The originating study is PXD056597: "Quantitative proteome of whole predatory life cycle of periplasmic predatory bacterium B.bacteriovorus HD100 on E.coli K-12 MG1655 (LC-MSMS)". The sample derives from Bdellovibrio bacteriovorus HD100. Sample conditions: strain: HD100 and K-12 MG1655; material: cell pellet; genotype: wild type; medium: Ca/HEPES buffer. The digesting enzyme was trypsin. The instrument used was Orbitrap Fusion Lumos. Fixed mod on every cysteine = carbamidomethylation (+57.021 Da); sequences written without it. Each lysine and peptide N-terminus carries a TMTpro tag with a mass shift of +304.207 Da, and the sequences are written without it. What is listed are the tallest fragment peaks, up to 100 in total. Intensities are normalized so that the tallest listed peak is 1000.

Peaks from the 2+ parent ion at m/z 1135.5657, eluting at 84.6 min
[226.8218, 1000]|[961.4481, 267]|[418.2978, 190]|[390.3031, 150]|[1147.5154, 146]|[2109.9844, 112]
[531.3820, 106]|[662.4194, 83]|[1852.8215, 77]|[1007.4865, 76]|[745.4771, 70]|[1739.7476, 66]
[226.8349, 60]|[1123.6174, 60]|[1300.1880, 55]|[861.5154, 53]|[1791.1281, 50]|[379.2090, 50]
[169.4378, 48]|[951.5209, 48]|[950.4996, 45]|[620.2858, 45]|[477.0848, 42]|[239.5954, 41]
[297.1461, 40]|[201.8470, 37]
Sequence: IIMQAFDADGNAVMNEAR
Match confidence: 90%
Calculated monoisotopic mass: 2269.1156 Da
Share of listed intensity explained: 41%
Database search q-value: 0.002
Organism: Bdellovibrio bacteriovorus
Precursor neutral mass: 2269.117 Da
Annotated peaks:
| m/z | ion |
|---|---|
| 620.2858 | y5 |
| 961.4481 | y9 |
| 1147.5154 | y11 |
| 1739.7476 | y16 |
| 1852.8215 | y17 |
| 418.2978 | b1 |
| 531.3820 | b2 |
| 662.4194 | b3 |
| 861.5154 | b5 |
| 1123.6174 | b7 |
| 390.3031 | a1 |